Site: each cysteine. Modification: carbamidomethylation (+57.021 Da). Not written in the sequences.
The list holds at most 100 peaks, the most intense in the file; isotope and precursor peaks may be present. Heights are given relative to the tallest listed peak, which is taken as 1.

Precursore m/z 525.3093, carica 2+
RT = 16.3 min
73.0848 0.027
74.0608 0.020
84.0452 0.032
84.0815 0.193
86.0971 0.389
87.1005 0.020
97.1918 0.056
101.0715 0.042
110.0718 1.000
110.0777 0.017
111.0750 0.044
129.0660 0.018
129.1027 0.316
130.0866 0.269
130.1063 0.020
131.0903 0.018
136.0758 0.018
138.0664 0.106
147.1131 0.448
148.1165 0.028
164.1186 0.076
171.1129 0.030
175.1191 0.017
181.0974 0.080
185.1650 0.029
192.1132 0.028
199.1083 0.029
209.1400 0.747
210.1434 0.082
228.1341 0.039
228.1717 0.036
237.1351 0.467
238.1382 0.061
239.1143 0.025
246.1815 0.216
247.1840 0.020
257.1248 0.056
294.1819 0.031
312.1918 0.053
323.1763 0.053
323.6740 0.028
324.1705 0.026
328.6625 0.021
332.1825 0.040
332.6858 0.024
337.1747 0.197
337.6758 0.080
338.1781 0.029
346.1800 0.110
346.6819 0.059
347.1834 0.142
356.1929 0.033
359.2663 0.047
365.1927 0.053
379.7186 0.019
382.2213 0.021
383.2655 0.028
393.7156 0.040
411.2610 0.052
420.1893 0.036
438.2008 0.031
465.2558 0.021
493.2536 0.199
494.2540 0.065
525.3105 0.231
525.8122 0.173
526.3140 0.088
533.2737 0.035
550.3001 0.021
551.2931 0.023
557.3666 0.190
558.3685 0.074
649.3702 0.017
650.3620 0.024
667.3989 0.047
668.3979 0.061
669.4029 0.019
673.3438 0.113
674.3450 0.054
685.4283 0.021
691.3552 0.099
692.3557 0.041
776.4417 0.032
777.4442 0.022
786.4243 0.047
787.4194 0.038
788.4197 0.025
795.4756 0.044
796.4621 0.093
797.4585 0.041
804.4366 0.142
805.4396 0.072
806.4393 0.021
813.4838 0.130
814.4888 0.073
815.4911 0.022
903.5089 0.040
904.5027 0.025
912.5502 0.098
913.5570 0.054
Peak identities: 110.0718 is imm(H); 209.1400 is a2; 237.1351 is b2; 147.1131 is y1; 86.0971 is imm(L/I); 129.1027 is y1-H2O; 130.0866 is y1-NH3; 525.3105 is prec++; 246.1815 is y2; 493.2536 is b4; 337.1747 is b6-H2O++; 84.0815 is imm(K-NH3); 557.3666 is y5; 525.8122 is prec++ M+1; 347.1834 is b3-H2O; 804.4366 is b7; 813.4838 is y7; 673.3438 is b6-H2O; 346.1800 is b6++; 691.3552 is b6; 912.5502 is y8; 796.4621 is y7-NH3; 526.3140 is prec++ M+2; 210.1434 is a2 M+1; 181.0974 is internal PT-H2O; 337.6758 is b6-H2O++ M+1; 558.3685 is y5 M+1; 814.4888 is y7 M+1; 805.4396 is b7 M+1; 494.2540 is b4 M+1; 238.1382 is b2 M+1; 668.3979 is y6-NH3; 346.6819 is b6++ M+1; 257.1248 is internal QQ; 674.3450 is b6-H2O M+1; 913.5570 is y8 M+1; 312.1918 is internal PTL; 365.1927 is b3; 411.2610 is internal PTLV; 359.2663 is y3; 786.4243 is b7-H2O; 111.0750 is imm(H) M+1; 795.4756 is y7-H2O; 101.0715 is imm(Q); 797.4585 is y7-NH3 M+1; 692.3557 is b6 M+1; 393.7156 is b7-H2O++; 903.5089 is b8; 228.1341 is internal VQ; 228.1717 is y2-H2O; 356.1929 is internal VQQ; 84.0452 is imm(Q-NH3); 776.4417 is a7; 294.1819 is internal PTL-H2O; 171.1129 is internal PT-CO; 199.1083 is internal PT; 338.1781 is b6-H2O++ M+2; 148.1165 is y1 M+1; 777.4442 is a7 M+1; 815.4911 is y7 M+2; 465.2558 is a4; 806.4393 is b7 M+2; 685.4283 is y6; 247.1840 is y2 M+1; 130.1063 is y1-H2O M+1; 74.0608 is imm(T); 87.1005 is imm(L/I) M+1; 669.4029 is y6-NH3 M+1; 131.0903 is y1-NH3 M+1
Best hit: HVQQPTLVK - almost certain
Mods: none | Molecular formula: C47H80N14O13 | Calculated mass: 1048.6029 Da | Error: +1.1 ppm | Matched intensity: 89% | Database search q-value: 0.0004 | Termini: one end was not made by the enzyme | Order not shown by the fragments: P5-T6

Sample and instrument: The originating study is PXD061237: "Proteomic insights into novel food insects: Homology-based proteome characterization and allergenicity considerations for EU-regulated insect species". The sample: material: dried whole insect powder. The sample was digested using trypsin. Instrument | Q Exactive HF.